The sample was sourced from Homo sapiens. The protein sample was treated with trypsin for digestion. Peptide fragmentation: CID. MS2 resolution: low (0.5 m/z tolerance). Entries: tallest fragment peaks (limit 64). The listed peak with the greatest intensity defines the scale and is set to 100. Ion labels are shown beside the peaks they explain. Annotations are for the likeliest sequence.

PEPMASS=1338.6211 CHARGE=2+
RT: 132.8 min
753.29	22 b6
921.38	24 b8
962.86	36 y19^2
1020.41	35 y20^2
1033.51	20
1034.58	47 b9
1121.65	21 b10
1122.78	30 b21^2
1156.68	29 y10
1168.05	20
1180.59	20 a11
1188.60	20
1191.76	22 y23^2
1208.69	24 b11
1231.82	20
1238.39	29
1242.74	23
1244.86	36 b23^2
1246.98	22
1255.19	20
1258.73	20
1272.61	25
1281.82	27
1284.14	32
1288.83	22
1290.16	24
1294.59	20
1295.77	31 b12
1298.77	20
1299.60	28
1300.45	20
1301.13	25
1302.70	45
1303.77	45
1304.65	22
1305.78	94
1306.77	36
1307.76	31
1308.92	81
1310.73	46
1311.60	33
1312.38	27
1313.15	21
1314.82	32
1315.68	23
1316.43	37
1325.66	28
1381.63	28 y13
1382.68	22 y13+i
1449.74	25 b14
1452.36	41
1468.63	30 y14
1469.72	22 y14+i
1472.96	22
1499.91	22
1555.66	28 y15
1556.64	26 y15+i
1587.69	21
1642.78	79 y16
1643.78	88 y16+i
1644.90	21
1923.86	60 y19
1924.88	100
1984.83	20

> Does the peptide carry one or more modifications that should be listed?
No modification to report.

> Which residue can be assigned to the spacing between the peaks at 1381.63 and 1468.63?
The residue mass of serine (S) is 87.03, which matches the gap of 87.00.

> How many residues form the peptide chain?
It contains 25 residues.

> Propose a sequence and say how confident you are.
{"YMMIVDPAISSSGPAGSYRPYDEGL": "confident, 99%"}

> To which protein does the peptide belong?
Lysosomal alpha-glucosidase (GAA, P10253), residues 438 to 462.

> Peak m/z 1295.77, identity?
The ion b12 accounts for m/z 1295.77: the first 12 residues (YMMIVDPAISSS), charge 1+.